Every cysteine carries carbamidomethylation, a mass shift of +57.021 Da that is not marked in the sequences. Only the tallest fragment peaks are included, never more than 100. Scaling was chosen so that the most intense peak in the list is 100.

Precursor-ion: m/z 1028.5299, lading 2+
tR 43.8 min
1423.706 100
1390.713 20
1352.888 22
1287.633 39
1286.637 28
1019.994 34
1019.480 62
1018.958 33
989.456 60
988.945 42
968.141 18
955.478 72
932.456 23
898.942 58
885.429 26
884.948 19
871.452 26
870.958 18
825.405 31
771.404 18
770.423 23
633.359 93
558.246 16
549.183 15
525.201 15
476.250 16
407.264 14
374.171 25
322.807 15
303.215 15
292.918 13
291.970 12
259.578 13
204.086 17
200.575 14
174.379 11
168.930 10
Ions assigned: 374.171 [internal PEF] | 407.264 [y(3)] | 633.359 [y(5)] | 770.423 [y(6)] | 825.405 [b(15)++] | 870.958 [y(15)++] | 871.452 [y(15)++ iso1] | 898.942 [b(16)++] | 955.478 [b(17)++] | 1286.637 [b(12)] | 1287.633 [b(12) iso1] | 1423.706 [b(13)]
Peptide call: VSEARPSTMVVEHPEFLK
Confidence in the match: 0.90
Modifications: none
Elemental formula: C91H146N24O28S
Error: -0.3 ppm
Organism: Mus musculus
Order not shown by the fragments: V1-E3, A4-E12, P14-E15

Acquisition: The sample was taken from Mus musculus. Mice with colitis induced by dextran sodium sulfate were compared with control mice to test how peripheral intestinal inflammation changes cerebrospinal fluid protein composition. Label-free proteomics was run on single-animal CSF samples. Sample details: material: cerebrospinal fluid; extract: ENRICH-iST bead enrichment. Peptides were produced with trypsin as the protease. Tandem mass spectra were obtained on Q Exactive.